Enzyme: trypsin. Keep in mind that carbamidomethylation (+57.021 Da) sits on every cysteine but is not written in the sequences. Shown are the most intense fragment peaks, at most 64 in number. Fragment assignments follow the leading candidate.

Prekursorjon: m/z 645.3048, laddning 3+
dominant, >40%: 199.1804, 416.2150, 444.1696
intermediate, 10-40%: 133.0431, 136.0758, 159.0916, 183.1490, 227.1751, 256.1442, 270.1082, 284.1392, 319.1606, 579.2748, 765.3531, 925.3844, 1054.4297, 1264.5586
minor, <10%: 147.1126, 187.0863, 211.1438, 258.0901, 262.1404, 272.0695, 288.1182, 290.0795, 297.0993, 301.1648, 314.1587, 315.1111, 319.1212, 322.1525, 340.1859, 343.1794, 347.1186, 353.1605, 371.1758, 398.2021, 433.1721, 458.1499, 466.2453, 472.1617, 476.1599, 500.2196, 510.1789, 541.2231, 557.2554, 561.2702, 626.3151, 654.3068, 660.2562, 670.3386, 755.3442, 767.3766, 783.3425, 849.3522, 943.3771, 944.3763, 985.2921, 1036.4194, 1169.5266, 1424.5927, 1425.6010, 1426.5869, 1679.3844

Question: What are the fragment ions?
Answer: 147.1126 (y1); 262.1404 (y2); 319.1606 (y3); 416.2150 (y4); 579.2748 (y5); 765.3531 (y6); 925.3844 (y7); 1054.4297 (y8); 1264.5586 (y10); 1424.5927 (y11); 227.1751 (b2); 670.3386 (b5); 398.2021 (y4-H2O); 561.2702 (y5-H2O); 1036.4194 (y8-H2O); 199.1804 (a2); 183.1490 (int. LP-CO); 211.1438 (int. LP); 256.1442 (int. PW-CO); 258.0901 (int. CP); 270.1082 (int. PGD); 272.0695 (int. EC-H2O); 284.1392 (int. PW); 290.0795 (int. EC); 319.1212 (int. WC-CO); 340.1859 (int. PIE); 347.1186 (int. WC); 371.1758 (int. CPI); 433.1721 (int. YPGD); 444.1696 (int. PWC); 458.1499 (int. ECW-H2O); 476.1599 (int. ECW); 500.2196 (int. CPIE); 510.1789 (int. CWY); 541.2231 (int. PWCP); 557.2554 (int. LPWC); 654.3068 (int. PWCPI); 783.3425 (int. PWCPIE); 849.3522 (int. PIECWY); 133.0431 (imm(C(cam))); 136.0758 (imm(Y)); 159.0916 (imm(W)); 1425.6010 (y11 isotope); 1426.5869 (y11 2nd isotope)

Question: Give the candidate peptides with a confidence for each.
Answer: ILPWCPIECWYPGDK
Chance of being right: 99%
Other possibilities: none close

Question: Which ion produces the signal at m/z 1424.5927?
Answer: That's y11 at m/z 1424.5927, in other words the last 11 residues (CPIECWYPGDK), charge 1+.

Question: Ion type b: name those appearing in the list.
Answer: b2 and b5.

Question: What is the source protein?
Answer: Aliphatic amidase (amiE, O25067, Helicobacter pylori), residues 134 to 148.